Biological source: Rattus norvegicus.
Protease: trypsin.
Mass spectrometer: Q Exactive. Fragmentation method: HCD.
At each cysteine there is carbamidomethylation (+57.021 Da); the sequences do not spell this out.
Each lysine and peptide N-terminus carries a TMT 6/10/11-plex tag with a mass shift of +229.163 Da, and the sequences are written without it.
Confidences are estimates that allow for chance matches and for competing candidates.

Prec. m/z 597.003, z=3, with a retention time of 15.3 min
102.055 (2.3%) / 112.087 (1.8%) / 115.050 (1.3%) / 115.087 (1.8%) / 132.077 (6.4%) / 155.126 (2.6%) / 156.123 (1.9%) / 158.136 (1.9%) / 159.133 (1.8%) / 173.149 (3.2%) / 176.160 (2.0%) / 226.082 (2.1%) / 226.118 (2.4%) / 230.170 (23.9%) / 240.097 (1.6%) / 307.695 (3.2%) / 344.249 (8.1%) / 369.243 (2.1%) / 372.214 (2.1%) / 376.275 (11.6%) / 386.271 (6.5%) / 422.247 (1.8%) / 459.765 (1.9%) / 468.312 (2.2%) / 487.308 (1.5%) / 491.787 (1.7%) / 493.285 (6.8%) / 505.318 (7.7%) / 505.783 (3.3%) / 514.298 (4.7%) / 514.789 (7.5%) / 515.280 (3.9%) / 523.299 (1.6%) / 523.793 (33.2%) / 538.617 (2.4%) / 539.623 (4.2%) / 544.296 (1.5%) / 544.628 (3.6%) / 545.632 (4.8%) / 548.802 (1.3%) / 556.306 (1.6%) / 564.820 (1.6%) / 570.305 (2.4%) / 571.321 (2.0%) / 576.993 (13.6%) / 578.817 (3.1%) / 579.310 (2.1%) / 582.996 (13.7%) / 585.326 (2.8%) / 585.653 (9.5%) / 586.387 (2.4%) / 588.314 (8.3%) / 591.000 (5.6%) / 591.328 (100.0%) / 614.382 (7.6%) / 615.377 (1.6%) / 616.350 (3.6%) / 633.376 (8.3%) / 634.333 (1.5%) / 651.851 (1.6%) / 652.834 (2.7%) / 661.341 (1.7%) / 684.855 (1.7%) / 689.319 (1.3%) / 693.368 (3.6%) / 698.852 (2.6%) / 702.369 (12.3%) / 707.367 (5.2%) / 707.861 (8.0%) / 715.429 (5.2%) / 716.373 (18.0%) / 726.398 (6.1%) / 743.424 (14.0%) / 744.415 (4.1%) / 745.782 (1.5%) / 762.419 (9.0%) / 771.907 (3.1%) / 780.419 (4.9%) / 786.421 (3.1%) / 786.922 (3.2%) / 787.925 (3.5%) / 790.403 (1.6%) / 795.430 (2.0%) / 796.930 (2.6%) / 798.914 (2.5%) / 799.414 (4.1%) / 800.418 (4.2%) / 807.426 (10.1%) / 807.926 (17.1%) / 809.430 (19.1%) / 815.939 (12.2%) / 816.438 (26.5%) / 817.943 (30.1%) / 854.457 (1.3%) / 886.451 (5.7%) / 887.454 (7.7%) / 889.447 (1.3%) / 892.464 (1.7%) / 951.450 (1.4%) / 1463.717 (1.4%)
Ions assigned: 376.275 y1 +K, 505.318 y2 +E, 633.376 y3 +Q, 762.419 y4 +E, 459.765 y5^2 +R, 523.793 y6^2 +Q, 588.314 y7^2 +E, 652.834 y8^2 +E, 702.369 y9^2 +V, 386.271 b1 +R, 614.382 b3 +VE, 307.695 b3^2, 743.424 b4 +E, 372.214 b4^2, 514.298 b6^2 +QR, 578.817 b7^2 +E, 707.367 b9^2 +QE, 487.308 y2-H2O, 616.350 y3-NH3, 744.415 y4-H2O, 514.789 y6-H2O^2, 515.280 y6-NH3^2, 579.310 y7-H2O^2, 693.368 y9-H2O^2, 468.312 b2-NH3, 726.398 b4-NH3, 854.457 b5-NH3, 505.783 b6-NH3^2, 570.305 b7-NH3^2, 634.333 b8-NH3^2, 698.852 b9-NH3^2, 586.387 a3, 715.429 a4, 591.000 prec-H2O^3, 591.328 prec-NH3^3, 102.055 imm(E), 112.087 imm(R-NH3), 230.170 intact tag
Ranked matches:
#1 RVEEQREQEK (99%)
Modifications: only the fixed ones
Calculated mass: 1787.9896 Da
Bond coverage: 9 of 9
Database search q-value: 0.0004